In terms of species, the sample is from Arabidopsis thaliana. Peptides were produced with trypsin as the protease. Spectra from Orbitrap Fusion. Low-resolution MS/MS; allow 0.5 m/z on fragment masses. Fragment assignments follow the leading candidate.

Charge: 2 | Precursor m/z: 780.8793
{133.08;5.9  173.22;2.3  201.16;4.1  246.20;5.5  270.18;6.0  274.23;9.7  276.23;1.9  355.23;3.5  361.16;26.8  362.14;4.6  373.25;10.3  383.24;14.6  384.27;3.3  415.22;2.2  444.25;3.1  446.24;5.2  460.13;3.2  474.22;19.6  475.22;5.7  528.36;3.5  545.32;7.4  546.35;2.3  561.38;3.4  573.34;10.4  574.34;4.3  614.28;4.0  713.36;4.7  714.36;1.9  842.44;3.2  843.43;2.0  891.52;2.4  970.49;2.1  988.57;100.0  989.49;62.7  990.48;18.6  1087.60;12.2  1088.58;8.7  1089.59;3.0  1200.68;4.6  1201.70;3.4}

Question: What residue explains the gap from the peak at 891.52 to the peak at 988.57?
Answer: Taking the difference yields 97.05, in agreement with proline (P), residue mass 97.05.

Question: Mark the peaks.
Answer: 276.23 [y2]; 561.38 [y4]; 891.52 [y7]; 988.57 [y8]; 1087.60 [y9]; 1200.68 [y10]; 201.16 [b2]; 361.16 [b3]; 474.22 [b4]; 573.34 [b5]; 970.49 [y8-H2O]; 173.22 [a2]; 545.32 [a5]; 362.14 [b3 isotope]; 475.22 [b4 isotope]; 574.34 [b5 isotope]; 989.49 [y8 isotope]; 1088.58 [y9 isotope]; 1201.70 [y10 isotope]

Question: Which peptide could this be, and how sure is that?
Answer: {"AEC[Carbamidomethyl]LVPGSWWVEK": "99%"}

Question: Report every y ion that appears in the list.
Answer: y2, y4, y7, y8, y9 and y10.

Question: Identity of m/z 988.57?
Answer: The annotation at m/z 988.57 is y8, which stands for the last 8 residues (PGSWWVEK), charge 1+.